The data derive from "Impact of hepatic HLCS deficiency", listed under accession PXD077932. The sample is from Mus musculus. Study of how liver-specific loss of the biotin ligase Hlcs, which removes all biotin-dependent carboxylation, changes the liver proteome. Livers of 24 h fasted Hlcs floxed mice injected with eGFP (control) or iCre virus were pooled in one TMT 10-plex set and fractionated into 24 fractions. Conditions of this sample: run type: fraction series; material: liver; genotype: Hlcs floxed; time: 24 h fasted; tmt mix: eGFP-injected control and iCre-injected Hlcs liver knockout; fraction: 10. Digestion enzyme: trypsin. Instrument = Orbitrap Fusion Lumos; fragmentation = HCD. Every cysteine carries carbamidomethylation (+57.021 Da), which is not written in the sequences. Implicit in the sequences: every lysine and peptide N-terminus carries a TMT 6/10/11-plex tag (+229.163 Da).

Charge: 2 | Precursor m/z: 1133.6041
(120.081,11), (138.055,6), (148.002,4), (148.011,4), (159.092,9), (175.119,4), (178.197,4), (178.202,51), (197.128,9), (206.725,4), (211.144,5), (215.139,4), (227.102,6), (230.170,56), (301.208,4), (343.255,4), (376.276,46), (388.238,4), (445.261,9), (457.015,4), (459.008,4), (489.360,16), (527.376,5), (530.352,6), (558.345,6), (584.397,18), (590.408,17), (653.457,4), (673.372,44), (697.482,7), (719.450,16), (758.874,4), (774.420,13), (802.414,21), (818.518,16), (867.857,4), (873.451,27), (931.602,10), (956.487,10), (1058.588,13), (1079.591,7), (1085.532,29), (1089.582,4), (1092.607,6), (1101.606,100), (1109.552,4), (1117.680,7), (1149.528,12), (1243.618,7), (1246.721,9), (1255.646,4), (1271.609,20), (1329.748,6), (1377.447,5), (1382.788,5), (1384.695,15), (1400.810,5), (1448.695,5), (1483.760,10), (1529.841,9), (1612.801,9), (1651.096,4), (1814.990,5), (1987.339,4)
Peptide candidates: {"GTGLDEAM(ox)EWLVETLK": "confident, 99%"}
Modifications: oxidation on M8
Intensity explained: 69%
Source protein: ADP-ribosylation factor-like protein 1 (Arl1, P61211)
Residues: 163-178
Taxon: Mus musculus
Precursor neutral mass: 2265.194 Da
Stretches of unproven order: G1-T2
Fragment ions: 159.092: imm. W, 230.170: intact tag, 376.276: y1, 388.238: b2, 445.261: b3, 489.360: y2, 530.352: a4, 558.345: b4, 590.408: y3, 673.372: b5, 719.450: y4, 774.420: a6, 802.414: b6, 818.518: y5, 873.451: b7, 931.602: y6, 956.487: b8-CH4SO, 1085.532: b9-CH4SO, 1101.606: precursor-CH4SO++, 1117.680: y7, 1149.528: b9, 1246.721: y8, 1271.609: b10-CH4SO, 1384.695: b11-CH4SO, 1448.695: b11, 1483.760: b12-CH4SO, 1529.841: y11-CH4SO, 1612.801: b13-CH4SO